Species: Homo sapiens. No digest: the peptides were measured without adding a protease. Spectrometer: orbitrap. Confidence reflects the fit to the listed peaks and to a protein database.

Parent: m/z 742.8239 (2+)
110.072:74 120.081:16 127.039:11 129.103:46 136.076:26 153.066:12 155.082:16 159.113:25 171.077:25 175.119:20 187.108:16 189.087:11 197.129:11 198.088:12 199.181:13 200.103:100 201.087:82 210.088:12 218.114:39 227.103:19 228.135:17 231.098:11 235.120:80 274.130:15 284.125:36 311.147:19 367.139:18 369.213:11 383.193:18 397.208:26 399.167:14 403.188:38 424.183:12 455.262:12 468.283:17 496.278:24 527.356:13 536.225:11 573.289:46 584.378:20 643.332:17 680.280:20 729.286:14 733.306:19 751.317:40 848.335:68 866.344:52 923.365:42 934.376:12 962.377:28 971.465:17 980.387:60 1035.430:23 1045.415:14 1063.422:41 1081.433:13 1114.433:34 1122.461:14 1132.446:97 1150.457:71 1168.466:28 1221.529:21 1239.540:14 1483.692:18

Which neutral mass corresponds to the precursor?
The value is 1483.633 Da, the product of (m/z − 1.00728) and 2.

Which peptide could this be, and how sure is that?
HPWDSGADGGTSVQA
Confidence: very strong, 99%

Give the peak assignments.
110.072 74 imm H
120.081 16 unknown
127.039 11 unknown
129.103 46 unknown
136.076 26 unknown
153.066 12 unknown
155.082 16 unknown
159.113 25 internal SV-CO
171.077 25 internal TS-H2O
175.119 20 unknown
187.108 16 internal SV
189.087 11 internal TS
197.129 11 unknown
198.088 12 unknown
199.181 13 unknown
200.103 100 y2-H2O
201.087 82 y2-NH3
210.088 12 unknown
218.114 39 y2
227.103 19 unknown
228.135 17 internal VQ
231.098 11 unknown
235.120 80 b2
274.130 15 unknown
284.125 36 unknown
311.147 19 unknown
367.139 18 unknown
369.213 11 unknown
383.193 18 unknown
397.208 26 unknown
399.167 14 internal PWD
403.188 38 b3-H2O
424.183 12 unknown
455.262 12 unknown
468.283 17 unknown
496.278 24 unknown
527.356 13 unknown
536.225 11 b4
573.289 46 unknown
584.378 20 unknown
643.332 17 unknown
680.280 20 b6
729.286 14 unknown
733.306 19 b7-H2O
751.317 40 b7
848.335 68 b8-H2O
866.344 52 b8
923.365 42 b9
934.376 12 unknown
962.377 28 b10-H2O
971.465 17 unknown
980.387 60 b10
1035.430 23 unknown
1045.415 14 unknown
1063.422 41 b11-H2O
1081.433 13 b11
1114.433 34 unknown
1122.461 14 unknown
1132.446 97 unknown
1150.457 71 b12-H2O
1168.466 28 b12
1221.529 21 unknown
1239.540 14 unknown
1483.692 18 unknown

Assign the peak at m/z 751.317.
m/z 751.317, ion b7, the first 7 residues (HPWDSGA), charge 1+.